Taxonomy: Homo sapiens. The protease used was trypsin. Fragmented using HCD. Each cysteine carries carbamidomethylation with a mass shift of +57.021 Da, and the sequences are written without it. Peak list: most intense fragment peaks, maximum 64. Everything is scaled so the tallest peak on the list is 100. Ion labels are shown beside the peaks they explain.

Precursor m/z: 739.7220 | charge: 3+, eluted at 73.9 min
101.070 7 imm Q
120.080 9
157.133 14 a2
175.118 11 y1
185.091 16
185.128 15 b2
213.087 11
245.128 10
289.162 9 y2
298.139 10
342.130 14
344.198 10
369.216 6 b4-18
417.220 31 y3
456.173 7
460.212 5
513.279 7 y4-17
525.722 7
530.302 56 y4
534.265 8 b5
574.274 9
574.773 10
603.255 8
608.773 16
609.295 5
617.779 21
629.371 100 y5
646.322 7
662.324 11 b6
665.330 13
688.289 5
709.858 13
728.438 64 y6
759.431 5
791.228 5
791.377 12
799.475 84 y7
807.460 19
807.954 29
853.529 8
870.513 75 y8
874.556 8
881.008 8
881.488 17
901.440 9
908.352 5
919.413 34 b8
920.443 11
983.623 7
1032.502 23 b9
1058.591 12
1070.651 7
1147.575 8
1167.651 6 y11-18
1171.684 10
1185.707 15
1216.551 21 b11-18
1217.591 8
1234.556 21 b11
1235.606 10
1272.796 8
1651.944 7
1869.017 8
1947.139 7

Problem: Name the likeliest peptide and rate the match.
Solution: ALTTM[+15.9949]QEQIDSLAAVVLQNR (99%)

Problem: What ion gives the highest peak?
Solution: At m/z 629.371 the ion is y5, which denotes the last 5 residues (VLQNR), charge 1+.

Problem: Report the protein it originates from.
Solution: Syncytin-2 (ERVFRD-1, P60508), residues 398 to 417.

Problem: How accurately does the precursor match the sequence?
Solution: Theoretical m/z = 739.7230, thus error = -1.3 ppm.